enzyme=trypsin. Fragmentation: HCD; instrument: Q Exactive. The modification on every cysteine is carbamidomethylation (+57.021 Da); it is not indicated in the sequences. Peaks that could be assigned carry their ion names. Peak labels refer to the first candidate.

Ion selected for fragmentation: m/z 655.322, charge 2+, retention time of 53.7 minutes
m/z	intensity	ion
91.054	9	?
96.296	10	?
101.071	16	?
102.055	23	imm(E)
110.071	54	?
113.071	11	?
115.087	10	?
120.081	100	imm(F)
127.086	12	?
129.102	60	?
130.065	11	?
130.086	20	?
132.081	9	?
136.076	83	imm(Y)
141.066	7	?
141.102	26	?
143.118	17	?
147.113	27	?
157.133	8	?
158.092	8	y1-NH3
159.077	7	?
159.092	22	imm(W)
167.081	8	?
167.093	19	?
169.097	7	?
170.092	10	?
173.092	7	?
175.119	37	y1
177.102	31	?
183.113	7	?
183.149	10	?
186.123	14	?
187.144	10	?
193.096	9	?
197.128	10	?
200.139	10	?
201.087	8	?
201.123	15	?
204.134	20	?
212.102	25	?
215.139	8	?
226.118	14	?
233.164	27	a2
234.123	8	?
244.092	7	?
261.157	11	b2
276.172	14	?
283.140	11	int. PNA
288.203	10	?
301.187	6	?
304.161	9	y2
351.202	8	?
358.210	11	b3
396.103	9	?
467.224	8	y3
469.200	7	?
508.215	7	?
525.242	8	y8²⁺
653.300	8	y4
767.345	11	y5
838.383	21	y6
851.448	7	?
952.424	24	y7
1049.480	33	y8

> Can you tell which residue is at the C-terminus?
Arginine (R)

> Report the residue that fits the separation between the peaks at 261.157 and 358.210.
With a residue mass of 97.053, proline (P) matches the gap of 97.053.

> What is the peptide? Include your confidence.
LFPNANWYER (near certain, 99%)

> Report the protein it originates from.
NADH-quinone oxidoreductase subunit C/D (nuoC, Q8XCW9), residues 130 to 139.

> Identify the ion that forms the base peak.
You are looking at imm(F) at m/z 120.081, which corresponds to the immonium ion of phenylalanine.